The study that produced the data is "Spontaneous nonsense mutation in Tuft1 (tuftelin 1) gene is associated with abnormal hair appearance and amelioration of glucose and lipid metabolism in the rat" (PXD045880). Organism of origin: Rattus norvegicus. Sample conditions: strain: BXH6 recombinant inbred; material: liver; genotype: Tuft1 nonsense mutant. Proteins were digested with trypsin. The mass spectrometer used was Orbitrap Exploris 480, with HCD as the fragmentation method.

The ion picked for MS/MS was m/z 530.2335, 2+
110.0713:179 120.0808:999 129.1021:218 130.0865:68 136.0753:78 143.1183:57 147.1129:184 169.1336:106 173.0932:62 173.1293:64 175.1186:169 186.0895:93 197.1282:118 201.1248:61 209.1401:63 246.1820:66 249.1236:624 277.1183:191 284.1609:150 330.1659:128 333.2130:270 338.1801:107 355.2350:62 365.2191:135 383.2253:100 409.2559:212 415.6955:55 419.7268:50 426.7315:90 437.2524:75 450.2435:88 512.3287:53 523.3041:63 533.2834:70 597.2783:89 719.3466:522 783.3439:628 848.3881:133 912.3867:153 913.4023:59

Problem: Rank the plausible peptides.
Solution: FEGEM[+15.9949]FQR
Conf.: 99%

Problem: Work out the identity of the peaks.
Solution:
mz,ion
120.08,imm(F)
175.12,y1
249.12,a2
277.12,b2
450.24,y3
533.28,y4-CH4SO
597.28,y4
719.35,y6-CH4SO
783.34,y6
848.39,y7-CH4SO
912.39,y7

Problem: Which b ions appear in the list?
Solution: b2.

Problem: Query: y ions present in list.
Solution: y1, y3, y4, y6 and y7.

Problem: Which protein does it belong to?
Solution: Kynurenine/alpha-aminoadipate aminotransferase, mitochondrial (Aadat, Q64602), residues 63 to 70.